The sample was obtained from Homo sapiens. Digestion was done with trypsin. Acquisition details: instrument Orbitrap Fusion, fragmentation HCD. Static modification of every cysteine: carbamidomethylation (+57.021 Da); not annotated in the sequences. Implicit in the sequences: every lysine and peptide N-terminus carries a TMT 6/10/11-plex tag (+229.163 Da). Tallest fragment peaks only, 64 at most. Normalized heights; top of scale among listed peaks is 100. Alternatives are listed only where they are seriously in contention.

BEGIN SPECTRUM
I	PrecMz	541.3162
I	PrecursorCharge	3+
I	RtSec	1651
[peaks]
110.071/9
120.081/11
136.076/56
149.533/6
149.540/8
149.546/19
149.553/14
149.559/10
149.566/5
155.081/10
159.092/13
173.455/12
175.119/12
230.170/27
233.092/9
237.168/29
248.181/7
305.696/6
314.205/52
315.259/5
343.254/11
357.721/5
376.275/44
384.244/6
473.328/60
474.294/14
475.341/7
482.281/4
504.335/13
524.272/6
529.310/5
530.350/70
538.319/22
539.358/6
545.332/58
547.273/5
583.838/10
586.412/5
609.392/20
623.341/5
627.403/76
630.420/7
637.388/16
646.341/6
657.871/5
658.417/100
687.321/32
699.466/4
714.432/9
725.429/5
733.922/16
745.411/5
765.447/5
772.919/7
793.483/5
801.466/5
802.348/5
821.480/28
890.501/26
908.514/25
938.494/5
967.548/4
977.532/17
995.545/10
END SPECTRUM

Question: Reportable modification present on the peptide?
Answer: No, none.

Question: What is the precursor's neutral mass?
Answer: In daltons, 1620.927, from (m/z − 1.00728) × 3.

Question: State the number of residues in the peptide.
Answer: It contains 11 residues.

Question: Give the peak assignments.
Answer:
imm(Y)	136.08
PG internal	155.08
whole tag	230.17
y2(2+)	237.17
y4(2+)	314.21
a1	315.26
b1	343.25
y5(2+)	357.72
y1	376.28
y2	473.33
b2	474.29
y3	530.35
b3	545.33
y4-H2O	609.39
y4	627.40
a4	630.42
b4	658.42
y5	714.43
a5	793.48
y6	801.47
b5	821.48
b6-H2O	890.50
b6	908.51
a7	967.55
b7-H2O	977.53
b7	995.55

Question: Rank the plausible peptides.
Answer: IMALYSSPGPK (confidence 0.99)